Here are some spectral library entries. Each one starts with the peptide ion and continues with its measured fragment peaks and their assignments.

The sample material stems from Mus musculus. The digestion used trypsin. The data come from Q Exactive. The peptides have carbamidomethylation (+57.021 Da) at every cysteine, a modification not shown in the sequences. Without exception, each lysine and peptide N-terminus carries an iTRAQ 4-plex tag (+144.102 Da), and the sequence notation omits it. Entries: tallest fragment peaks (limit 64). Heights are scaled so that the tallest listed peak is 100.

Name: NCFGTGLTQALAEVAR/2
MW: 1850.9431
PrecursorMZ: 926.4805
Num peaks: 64
101.071 7 Q immonium
110.071 15
112.087 8 R-NH3 immonium
120.080 17 F immonium
136.075 11
145.108 39 whole tag
149.593 7
149.603 7
149.613 14
149.635 31
149.646 18
158.092 19 y1-NH3
159.091 9
175.111 7
175.119 100 y1
183.148 10
185.128 8 int(AL)
230.112 11 int(TQ)
231.157 14 a1
239.048 8
246.156 22 y2
259.152 38 b1
271.175 9
288.202 18
291.214 20
301.150 9 int(TQA)
336.100 9
345.224 24 y3
384.259 8
388.266 8
391.189 26 a2
414.111 41
419.182 35 b2
425.262 8
435.171 10
514.371 18
527.193 41
538.255 11 a3
545.304 11 y5
566.250 9 b3
623.270 13 b4
640.277 9
658.386 7 y6
706.302 8 b5-H2O
709.344 10
729.429 9 y7
781.339 16 b6
808.375 9
813.462 40
857.476 7 y8
931.515 14
958.527 16 y9
977.455 7 b8-H2O
1072.616 8
1115.637 7
1128.635 23 y11
1229.679 10 y12
1286.709 27 y13
1433.762 14 y14
1437.345 7
1593.796 12 y15
1663.836 9
1707.844 20
1708.857 24
Posterior probability: 99%

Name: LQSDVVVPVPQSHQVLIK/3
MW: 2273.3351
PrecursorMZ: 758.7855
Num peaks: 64
110.071 26 H immonium
120.081 21
136.075 19
145.109 27 whole tag
149.045 10
169.133 14 int(VP-CO)
175.119 13
178.212 7
183.113 8
197.128 6 int(VP)
221.084 10
225.098 9 int(SH)
226.119 16 int(PQ)
227.139 13
228.051 13
228.183 8
272.172 7
281.051 29
289.187 6
291.214 85 y1
296.160 50
299.061 16
302.134 7 int(SDV)
306.153 9
313.151 8 int(PQS)
341.018 19
355.069 10
359.028 14
367.197 11
374.157 100
378.247 7
386.252 7 b2
404.298 19 y2
415.037 12
441.289 9 y6(2+)
445.194 48
454.278 32
467.236 9
514.219 6
517.382 23 y3
532.227 11
578.270 10 int(PQSHQ)
588.311 67 b4
597.360 30 y9(2+)
601.348 10
616.450 19 y4
631.352 8
649.341 7
677.335 16 int(PQSHQV)
687.380 68 b5
694.461 13
741.412 6
744.511 15 y5
786.447 70 b6
790.421 9
857.416 11
881.572 7 y6
885.514 25 b7
968.600 10 y7
999.530 6
1009.547 7
1027.522 12
1193.709 16 y9
1371.651 6
Posterior probability: 99%

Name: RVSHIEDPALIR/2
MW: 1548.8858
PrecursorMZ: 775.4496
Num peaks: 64
110.071 7 H immonium
145.108 14 whole tag
156.113 3
158.092 6 y1-NH3
169.097 8 int(PA)
175.119 45 y1
198.106 6
199.180 3 int(LI-CO)
227.175 3 int(LI)
230.197 3
258.193 6
260.136 11
271.176 5 y2-NH3
282.181 12 int(PAL)
284.183 5
288.203 7 y2
291.214 19
363.134 4
367.270 3
371.278 3
372.237 3
374.156 6
374.251 4
383.253 3 b2-NH3
386.289 6
391.177 5
402.247 8
413.280 3
414.283 11
416.113 4
448.197 18
449.201 18
470.284 7 b3-NH3
482.259 4 b7-H2O(2+)
483.305 7
491.265 17 b7(2+)
533.286 12
534.290 19
539.793 3 b8(2+)
546.319 3
548.284 5
552.350 7 y5-NH3
556.351 3
561.279 12
562.285 32
569.377 100 y5
573.309 3
574.315 7
575.309 5 b9(2+)
579.349 4
607.344 9 b4-NH3
624.370 7 b4
661.355 10
709.456 3
711.462 4
758.445 6
838.499 4 a6
866.496 7 b6
909.538 12
926.532 3 y8
964.496 8 b7-NH3
981.523 45 b7
1150.621 4 y10
1249.691 4 y11
Posterior probability: 99%

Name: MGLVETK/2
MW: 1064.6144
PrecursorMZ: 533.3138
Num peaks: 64
104.053 15 M immonium
110.071 10
136.076 9
145.108 79 whole tag
145.114 7
158.092 25
159.092 9
175.119 44
216.182 9
218.161 12
228.182 8
244.177 13
246.157 22
248.154 10 a1
255.145 14
273.168 12
276.150 16 b1
289.133 7
291.215 89 y1
302.152 7
312.167 13
331.097 10
331.174 9
333.171 11 b2
348.237 60
359.242 7
378.247 9
386.252 10
392.263 84 y2
404.299 12
418.260 39 a3
444.295 7
446.256 54 b3
463.263 13
488.248 17
488.287 12
503.295 25 y3-H2O
515.335 8
517.331 7 a4
521.306 47 y3
524.312 9 p-H2O(2+)
525.316 9
545.324 22 b4
560.284 8
576.346 10
577.310 23
577.353 11
620.374 46 y4
674.366 15 b5
681.407 7
692.331 10
706.394 13
717.400 8
733.458 12 y5
769.366 8
790.480 60 y6
794.492 10
819.477 13
821.380 24
902.517 7
903.513 12
920.448 35
920.528 41
921.527 100
Posterior probability: 99%

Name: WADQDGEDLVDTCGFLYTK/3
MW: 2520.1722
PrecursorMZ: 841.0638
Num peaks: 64
110.071 31
120.081 27 F immonium
133.043 16 C(cam) immonium
136.076 37 Y immonium
145.108 35 whole tag
158.092 11
159.092 19 W immonium
159.998 9
163.119 8
175.119 41
185.165 7 int(LV-CO)
187.071 9 int(AD)
201.123 16 int(DL-CO)
213.159 8 int(LV)
217.082 9 int(DT)
218.059 8 int(CG)
225.099 8
229.118 10 int(DL)
232.141 9
245.076 8 int(ED)
246.158 8
262.085 10 int(TC)
265.118 7 int(YT)
291.214 96 y1
302.098 12 int(DGE)
319.107 9 int(TCG)
331.188 23 b1
345.224 7
363.216 8
365.128 10 int(CGF)
378.201 7 int(LYT)
380.673 7
386.253 17
392.262 73 y2
402.225 13 b2
444.259 20
517.251 60 b3
534.279 7
545.318 8
555.327 68 y3
584.214 9
607.321 9
645.313 23 b4
668.410 28 y4
677.397 7
760.338 37 b5
764.404 8
790.383 8
810.911 7
817.359 14 b6
872.498 25 y6
879.408 7
946.403 17 b7
1061.427 100 b8
1067.628 8
1079.515 8
1174.516 20 b9
1182.662 8
1249.589 9
1296.765 7
1424.715 13
1536.904 14
1537.796 16
1538.827 10
Posterior probability: 99%

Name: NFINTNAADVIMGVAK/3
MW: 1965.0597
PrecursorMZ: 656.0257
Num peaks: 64
101.071 4
104.053 5 M immonium
110.071 14
120.081 44 F immonium
133.086 21
136.076 15
145.109 22 whole tag
159.092 9
163.118 6
175.119 12
177.112 4
183.149 10
211.144 7
216.098 7 int(NT)
217.137 4
227.103 5
228.183 5
230.198 7
244.129 13
258.108 4 int(AAD)
258.193 29
279.080 6
291.215 54 y1
343.284 4
348.236 8
362.252 34 y2
371.277 15
388.267 8
392.263 7
400.128 7
404.298 4
406.221 10 b2
415.717 7
424.722 5
454.278 6
460.241 19
461.320 9 y3
495.306 5
500.321 19
510.231 5
518.342 40 y4
519.305 19 b3
549.318 5
556.339 5
557.342 100
566.341 4
614.329 5
628.415 22
633.349 16 b4
637.327 5
637.386 4
649.383 31 y5
678.359 12
716.392 5 b5-H2O
734.397 8 b5
762.468 11 y6
791.444 7
823.441 4
848.437 13 b6
912.404 6
919.479 13 b7
1088.514 6 b9-NH3
1105.540 28 b9
1204.609 6 b10
Posterior probability: 99%